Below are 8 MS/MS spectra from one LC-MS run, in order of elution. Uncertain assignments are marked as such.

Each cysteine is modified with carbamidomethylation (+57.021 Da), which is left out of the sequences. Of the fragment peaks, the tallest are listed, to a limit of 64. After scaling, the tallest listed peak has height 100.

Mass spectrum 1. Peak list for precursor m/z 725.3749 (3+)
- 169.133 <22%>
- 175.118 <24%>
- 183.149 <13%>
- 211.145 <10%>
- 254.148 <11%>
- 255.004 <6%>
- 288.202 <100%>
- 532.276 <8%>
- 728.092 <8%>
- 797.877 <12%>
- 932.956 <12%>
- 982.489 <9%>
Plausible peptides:
1) LPVGTIAYLVNRDDDEDLR	probable, 90%
Interpreted peaks:
- 175.118: y1
- 183.149: a2
- 211.145: b2
- 254.148: internal PVG
- 288.202: y2
- 532.276: y4
- 932.956: y16(2+)
- 982.489: y17(2+)

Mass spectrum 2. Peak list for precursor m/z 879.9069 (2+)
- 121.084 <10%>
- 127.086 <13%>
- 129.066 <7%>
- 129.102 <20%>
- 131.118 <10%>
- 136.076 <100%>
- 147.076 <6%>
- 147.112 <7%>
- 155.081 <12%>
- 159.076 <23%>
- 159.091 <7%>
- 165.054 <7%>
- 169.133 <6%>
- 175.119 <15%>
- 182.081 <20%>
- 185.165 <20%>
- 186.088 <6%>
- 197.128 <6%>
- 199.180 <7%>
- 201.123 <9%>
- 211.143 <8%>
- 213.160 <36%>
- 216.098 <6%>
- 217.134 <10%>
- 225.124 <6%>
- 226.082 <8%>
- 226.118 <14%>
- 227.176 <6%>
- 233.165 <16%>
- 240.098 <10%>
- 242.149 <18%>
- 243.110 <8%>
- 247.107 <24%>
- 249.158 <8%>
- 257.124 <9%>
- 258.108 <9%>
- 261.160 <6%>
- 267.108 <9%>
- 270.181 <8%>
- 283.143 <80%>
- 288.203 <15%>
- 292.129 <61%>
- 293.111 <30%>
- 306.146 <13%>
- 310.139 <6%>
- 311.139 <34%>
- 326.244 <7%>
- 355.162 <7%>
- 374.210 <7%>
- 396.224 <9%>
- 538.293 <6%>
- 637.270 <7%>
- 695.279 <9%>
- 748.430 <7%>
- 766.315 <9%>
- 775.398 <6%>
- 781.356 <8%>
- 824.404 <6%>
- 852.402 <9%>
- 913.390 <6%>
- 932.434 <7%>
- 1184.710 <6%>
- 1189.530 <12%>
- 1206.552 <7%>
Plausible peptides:
1) FYLAGNHEQEFLQY	likely, 80%
Interpreted peaks:
- 136.076: imm(Y)
- 182.081: y1
- 242.149: internal LAG
- 243.110: internal AGN
- 283.143: a2
- 292.129: y2-H2O
- 293.111: y2-NH3
- 310.139: y2
- 311.139: b2
- 396.224: a3
- 1189.530: b10

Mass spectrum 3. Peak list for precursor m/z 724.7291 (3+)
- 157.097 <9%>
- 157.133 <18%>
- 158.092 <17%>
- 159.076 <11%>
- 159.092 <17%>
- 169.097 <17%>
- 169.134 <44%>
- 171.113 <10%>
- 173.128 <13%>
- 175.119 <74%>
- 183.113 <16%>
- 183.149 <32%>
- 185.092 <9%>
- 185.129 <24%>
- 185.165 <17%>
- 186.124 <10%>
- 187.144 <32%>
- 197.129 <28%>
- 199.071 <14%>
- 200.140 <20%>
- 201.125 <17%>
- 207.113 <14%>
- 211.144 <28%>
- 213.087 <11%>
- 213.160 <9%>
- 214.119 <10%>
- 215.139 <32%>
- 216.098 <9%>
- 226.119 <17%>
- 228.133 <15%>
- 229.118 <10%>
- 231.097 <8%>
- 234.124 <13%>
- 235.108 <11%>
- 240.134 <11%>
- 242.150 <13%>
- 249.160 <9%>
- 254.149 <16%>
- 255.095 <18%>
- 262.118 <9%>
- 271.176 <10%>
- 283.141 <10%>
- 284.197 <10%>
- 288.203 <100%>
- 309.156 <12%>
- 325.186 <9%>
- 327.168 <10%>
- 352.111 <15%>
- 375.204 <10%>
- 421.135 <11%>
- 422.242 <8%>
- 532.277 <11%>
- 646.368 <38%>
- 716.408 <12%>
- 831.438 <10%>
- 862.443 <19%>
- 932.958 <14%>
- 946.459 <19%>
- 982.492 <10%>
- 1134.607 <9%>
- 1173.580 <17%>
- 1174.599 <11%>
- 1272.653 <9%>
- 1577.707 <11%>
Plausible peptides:
1) LPAGTIAYLVNRDDNKE(me)LR	unlikely, 15%
2) LPAGTIAYLVNRD(me)DNKELR	unlikely, 5%
3) LPAGTIAYLVNRDD(me)NKELR	unlikely, 5%
Localization is not certain.
Interpreted peaks (first sequence):
- 158.092: y1-NH3
- 175.119: y1
- 183.149: a2
- 211.144: b2
- 226.119: internal PAG
- 271.176: y2-NH3
- 288.203: y2
- 327.168: internal PAGT
- 422.242: b5-H2O

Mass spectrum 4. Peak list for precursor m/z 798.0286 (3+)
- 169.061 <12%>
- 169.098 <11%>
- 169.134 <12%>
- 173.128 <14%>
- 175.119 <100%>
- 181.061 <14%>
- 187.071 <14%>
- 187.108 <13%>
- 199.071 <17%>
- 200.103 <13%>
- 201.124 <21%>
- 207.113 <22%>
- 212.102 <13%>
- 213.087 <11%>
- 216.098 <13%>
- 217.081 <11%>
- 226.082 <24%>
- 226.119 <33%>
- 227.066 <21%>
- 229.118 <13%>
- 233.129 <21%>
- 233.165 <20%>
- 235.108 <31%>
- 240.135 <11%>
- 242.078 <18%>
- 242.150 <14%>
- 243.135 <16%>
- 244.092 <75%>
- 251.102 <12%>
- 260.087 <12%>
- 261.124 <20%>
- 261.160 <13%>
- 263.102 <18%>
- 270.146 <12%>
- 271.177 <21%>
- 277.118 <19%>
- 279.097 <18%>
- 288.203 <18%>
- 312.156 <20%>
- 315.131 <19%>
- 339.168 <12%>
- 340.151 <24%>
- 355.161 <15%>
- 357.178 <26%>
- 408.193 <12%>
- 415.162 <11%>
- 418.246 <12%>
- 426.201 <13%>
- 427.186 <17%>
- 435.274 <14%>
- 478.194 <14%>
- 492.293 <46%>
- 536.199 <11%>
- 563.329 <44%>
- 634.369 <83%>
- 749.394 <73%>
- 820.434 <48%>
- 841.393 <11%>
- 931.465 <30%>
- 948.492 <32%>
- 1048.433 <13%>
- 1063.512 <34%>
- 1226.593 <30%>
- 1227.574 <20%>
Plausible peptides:
1) QDISSFEGSDVYDQADAAGFIR isolated at M+1	confident, 99%
Interpreted peaks:
- 169.061: internal EG-H2O
- 173.128: internal IS-CO
- 175.119: y1
- 187.071: internal EG
- 200.103: internal QA
- 201.124: internal IS
- 207.113: internal SF-CO
- 216.098: a2
- 226.082: b2-H2O
- 227.066: b2-NH3
- 229.118: internal DI
- 233.165: internal FI-CO
- 235.108: internal SF
- 242.078: internal GSD-H2O
- 244.092: b2
- 251.102: internal YD-CO
- 260.087: internal GSD
- 261.160: internal FI
- 271.177: y2-NH3
- 277.118: internal FE
- 279.097: internal YD
- 288.203: y2
- 315.131: internal DQA
- 339.168: b3-H2O
- 340.151: b3-NH3
- 357.178: b3
- 418.246: y3-NH3
- 426.201: b4-H2O
- 427.186: b4-NH3
- 435.274: y3
- 478.194: internal YDQA
- 492.293: y4
- 563.329: y5
- 634.369: y6
- 749.394: y7
- 820.434: y8
- 931.465: y9-NH3
- 948.492: y9
- 1048.433: b10-H2O
- 1063.512: y10
- 1226.593: y11

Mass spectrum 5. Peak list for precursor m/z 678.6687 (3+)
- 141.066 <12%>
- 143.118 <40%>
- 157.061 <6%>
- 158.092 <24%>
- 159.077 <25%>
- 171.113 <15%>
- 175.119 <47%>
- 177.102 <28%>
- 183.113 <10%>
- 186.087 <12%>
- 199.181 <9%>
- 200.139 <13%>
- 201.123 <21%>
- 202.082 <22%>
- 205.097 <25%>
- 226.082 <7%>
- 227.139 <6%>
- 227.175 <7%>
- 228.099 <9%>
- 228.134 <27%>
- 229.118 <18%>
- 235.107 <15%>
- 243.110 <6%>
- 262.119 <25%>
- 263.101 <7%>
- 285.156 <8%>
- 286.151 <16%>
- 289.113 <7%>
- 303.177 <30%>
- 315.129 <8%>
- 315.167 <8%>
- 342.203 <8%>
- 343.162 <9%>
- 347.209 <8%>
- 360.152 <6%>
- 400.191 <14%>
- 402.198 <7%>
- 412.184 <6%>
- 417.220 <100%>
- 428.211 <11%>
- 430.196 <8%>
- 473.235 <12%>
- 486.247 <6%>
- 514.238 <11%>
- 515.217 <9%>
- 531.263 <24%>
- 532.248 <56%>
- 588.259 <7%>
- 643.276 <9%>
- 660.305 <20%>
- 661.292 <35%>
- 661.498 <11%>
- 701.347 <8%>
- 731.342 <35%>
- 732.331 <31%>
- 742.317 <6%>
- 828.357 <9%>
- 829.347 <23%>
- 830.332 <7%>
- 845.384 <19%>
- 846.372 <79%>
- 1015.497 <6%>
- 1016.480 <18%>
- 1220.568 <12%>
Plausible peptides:
1) ASSNLDLLGFGINAEN(deam)NQR	likely, 75%
2) ASSNLDLLGFGIN(deam)AENNQR	unlikely, 20%
Localization is not certain.
Interpreted peaks (first sequence):
- 141.066: b2-H2O
- 143.118: internal LG-CO
- 158.092: y1-NH3
- 159.077: b2
- 171.113: internal LG
- 175.119: y1
- 177.102: internal GF-CO
- 186.087: internal NA
- 199.181: internal LL-CO
- 200.139: internal NL-CO
- 201.123: internal LD-CO
- 202.082: internal SN
- 205.097: internal GF
- 227.175: internal LL
- 228.099: b3-H2O
- 228.134: internal NL
- 229.118: internal LD
- 243.110: internal NQ
- 262.119: internal GFG
- 285.156: internal GIN
- 286.151: y2-NH3
- 289.113: internal SSN
- 303.177: y2
- 315.129: internal NAE
- 315.167: internal SNL
- 342.203: internal LDL
- 343.162: internal NLD
- 360.152: b4
- 400.191: y3-NH3
- 402.198: internal SSNL
- 417.220: y3
- 428.211: internal INAE
- 430.196: internal SNLD
- 473.235: b5
- 514.238: y4-H2O
- 515.217: y4-NH3
- 532.248: y4
- 588.259: b6
- 643.276: y5-H2O
- 661.292: y5
- 701.347: b7
- 732.331: y6
- 828.357: y7-H2O
- 829.347: y7-NH3
- 846.372: y7
- 1016.480: y9
- 1220.568: y11

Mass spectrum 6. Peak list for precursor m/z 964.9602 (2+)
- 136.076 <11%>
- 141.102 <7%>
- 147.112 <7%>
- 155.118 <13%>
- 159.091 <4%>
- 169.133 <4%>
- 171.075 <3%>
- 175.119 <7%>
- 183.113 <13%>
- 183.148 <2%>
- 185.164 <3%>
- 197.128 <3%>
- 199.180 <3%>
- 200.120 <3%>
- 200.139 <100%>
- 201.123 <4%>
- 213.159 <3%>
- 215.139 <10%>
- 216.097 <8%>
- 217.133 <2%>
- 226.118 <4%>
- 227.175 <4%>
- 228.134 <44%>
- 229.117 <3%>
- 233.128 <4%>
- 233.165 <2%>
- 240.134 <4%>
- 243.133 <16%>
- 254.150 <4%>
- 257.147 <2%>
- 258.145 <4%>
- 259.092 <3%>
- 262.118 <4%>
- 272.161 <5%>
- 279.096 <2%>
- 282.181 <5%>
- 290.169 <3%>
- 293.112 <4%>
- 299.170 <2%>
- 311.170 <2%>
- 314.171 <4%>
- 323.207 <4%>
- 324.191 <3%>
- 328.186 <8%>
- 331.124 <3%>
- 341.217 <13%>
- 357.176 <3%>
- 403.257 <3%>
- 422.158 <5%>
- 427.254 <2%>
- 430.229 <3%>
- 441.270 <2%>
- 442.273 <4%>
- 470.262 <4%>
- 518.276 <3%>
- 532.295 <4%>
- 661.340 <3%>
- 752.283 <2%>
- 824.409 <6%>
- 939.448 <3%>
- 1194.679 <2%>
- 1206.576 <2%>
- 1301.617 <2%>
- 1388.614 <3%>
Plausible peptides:
1) NILEASFNTDYEEIE(me)K	probable, 90%
Interpreted peaks:
- 136.076: imm(Y)
- 147.112: y1
- 199.180: internal IL-CO
- 200.139: a2
- 215.139: internal LE-CO
- 216.097: internal NT
- 227.175: internal IL
- 228.134: b2
- 243.133: internal LE
- 257.147: internal IE(me)
- 259.092: internal EE
- 262.118: internal FN
- 272.161: y2-H2O
- 279.096: internal DY
- 290.169: y2
- 293.112: internal YE
- 314.171: internal LEA
- 323.207: b3-H2O
- 324.191: b3-NH3
- 331.124: internal NTD
- 341.217: b3
- 403.257: y3
- 422.158: internal YEE
- 427.254: internal ILEA
- 470.262: b4
- 532.295: y4
- 661.340: y5
- 824.409: y6
- 939.448: y7
- 1388.614: y11

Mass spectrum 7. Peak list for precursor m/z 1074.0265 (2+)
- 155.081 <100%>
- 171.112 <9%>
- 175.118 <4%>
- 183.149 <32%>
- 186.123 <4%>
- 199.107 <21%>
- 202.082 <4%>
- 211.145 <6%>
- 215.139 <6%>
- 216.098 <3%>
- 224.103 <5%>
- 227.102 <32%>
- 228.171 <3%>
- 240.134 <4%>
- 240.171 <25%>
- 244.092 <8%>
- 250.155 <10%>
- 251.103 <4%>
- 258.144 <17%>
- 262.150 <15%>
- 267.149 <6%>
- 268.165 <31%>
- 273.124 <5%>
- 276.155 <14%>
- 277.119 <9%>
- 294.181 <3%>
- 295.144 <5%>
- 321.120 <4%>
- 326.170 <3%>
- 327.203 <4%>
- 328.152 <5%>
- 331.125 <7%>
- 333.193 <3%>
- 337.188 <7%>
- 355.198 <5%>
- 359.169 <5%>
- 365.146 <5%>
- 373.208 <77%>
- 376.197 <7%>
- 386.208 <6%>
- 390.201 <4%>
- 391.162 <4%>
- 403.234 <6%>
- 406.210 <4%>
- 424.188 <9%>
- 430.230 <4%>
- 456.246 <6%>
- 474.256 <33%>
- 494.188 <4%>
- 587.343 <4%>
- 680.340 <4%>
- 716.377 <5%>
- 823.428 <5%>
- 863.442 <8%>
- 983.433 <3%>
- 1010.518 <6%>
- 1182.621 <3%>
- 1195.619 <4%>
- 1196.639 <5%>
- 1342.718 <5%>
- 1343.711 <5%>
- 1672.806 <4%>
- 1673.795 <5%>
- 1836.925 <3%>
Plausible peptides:
1) GSQISSNNFGKFYEITPEK isolated at M+1	probable, 90%
Interpreted peaks:
- 258.144: y2-H2O
- 273.124: b3
- 276.155: y2
- 328.152: internal TPE
- 333.193: internal FGK
- 355.198: y3-H2O
- 373.208: y3
- 386.208: b4
- 456.246: y4-H2O
- 474.256: y4
- 587.343: y5
- 716.377: y6
- 1672.806: b15
- 1673.795: y14

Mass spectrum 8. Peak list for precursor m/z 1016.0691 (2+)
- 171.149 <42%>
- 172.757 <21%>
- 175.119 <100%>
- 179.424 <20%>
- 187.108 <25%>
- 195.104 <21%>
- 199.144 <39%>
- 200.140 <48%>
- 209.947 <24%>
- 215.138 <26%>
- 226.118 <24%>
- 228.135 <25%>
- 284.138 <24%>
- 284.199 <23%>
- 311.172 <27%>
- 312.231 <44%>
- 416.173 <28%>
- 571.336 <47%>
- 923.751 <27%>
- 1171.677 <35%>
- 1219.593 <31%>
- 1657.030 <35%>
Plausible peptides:
1) VVLAYSGGLDTSVVVPWLR	possible, 60%
Interpreted peaks:
- 171.149: a2
- 175.119: y1
- 199.144: b2
- 228.135: internal GGL
- 284.199: internal VLA
- 312.231: b3
- 571.336: y4

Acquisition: Cleaved with trypsin. The experiment used HCD for fragmentation.